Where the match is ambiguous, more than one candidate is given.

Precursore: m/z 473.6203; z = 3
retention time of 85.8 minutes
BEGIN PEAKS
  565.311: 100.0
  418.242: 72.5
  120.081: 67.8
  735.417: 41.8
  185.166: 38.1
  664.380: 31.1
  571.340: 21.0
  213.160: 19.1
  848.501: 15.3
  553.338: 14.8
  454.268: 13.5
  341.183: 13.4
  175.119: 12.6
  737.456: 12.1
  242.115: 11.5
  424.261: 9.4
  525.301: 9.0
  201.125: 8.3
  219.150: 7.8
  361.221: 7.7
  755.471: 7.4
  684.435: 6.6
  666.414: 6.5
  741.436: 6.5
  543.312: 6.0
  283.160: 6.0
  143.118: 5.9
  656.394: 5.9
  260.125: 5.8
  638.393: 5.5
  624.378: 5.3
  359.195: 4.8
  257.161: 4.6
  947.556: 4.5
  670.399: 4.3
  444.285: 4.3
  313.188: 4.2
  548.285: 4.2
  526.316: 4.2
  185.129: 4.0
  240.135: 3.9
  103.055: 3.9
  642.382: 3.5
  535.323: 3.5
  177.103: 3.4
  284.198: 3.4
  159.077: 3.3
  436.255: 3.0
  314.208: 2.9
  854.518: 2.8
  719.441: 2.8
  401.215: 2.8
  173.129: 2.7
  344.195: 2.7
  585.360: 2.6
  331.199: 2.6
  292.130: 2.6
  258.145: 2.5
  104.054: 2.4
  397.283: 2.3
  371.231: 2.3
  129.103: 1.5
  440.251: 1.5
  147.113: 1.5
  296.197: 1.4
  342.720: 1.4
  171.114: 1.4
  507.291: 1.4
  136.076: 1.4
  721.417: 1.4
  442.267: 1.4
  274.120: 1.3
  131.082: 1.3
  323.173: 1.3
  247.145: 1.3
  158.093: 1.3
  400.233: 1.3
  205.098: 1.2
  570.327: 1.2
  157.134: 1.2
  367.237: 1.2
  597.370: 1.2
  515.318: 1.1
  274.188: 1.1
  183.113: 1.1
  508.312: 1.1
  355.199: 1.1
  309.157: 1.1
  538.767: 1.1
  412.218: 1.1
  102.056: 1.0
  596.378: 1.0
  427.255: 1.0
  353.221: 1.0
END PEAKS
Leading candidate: LVTGTVLAVFGSVR
Probability correct: 0.99
PTMs: none
Theoretical neutral mass: 1417.8293 Da
Precursor mass error: +6.9 ppm
Intensity explained: 81%
Protein match: DNA polymerase delta subunit 2 (POLD2, P49005)
Protein's organism: Homo sapiens
Observed mass: 1417.839 Da
Fragment matches: y1 at 175.119; y2 at 274.188; y3 at 361.221; y4 at 418.242; y5 at 565.311; y5²⁺ at 283.160; y6 at 664.380; y7 at 735.417; y8 at 848.501; b2 at 213.160; b3 at 314.208; b4 at 371.231; b6 at 571.340; b7 at 684.435; b8 at 755.471; y1-NH3 at 158.093; y2-NH3 at 257.161; y3-NH3 at 344.195; y4-H2O at 400.233; y4-NH3 at 401.215; y5-NH3 at 548.285; b3-H2O at 296.197; b4-H2O at 353.221; b5-H2O at 454.268; b6-H2O at 553.338; b7-H2O at 666.414; b8-H2O at 737.456; a2 at 185.166; internal-TG-CO at 131.082; internal-AV-CO at 143.118; internal-LA-CO at 157.134; internal-TG at 159.077; internal-AV at 171.114; internal-VT-CO at 173.129; internal-FG-CO at 177.103; internal-VT-H2O at 183.113; internal-LA at 185.129; internal-VT at 201.125; internal-FG at 205.098; internal-VF-CO at 219.150; internal-VTG-H2O at 240.135; internal-TGT-H2O at 242.115; internal-VF at 247.145; internal-VTG at 258.145; internal-TGT at 260.125; internal-FGS-H2O at 274.120; internal-VLA at 284.198; internal-FGS at 292.130; internal-VTGT at 359.195; immonium F at 120.081

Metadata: Sample organism: Homo sapiens. Sample conditions: extract: whole proteome; method: triplex SILAC (light/medium/heavy), basic reversed-phase fractionation, Q Exactive; silac mix: light DMSO, medium lenalidomide 1 uM, heavy lenalidomide 10 uM; fraction: 14. Enzymatic digestion was performed using trypsin. The peptide ions were fragmented by HCD.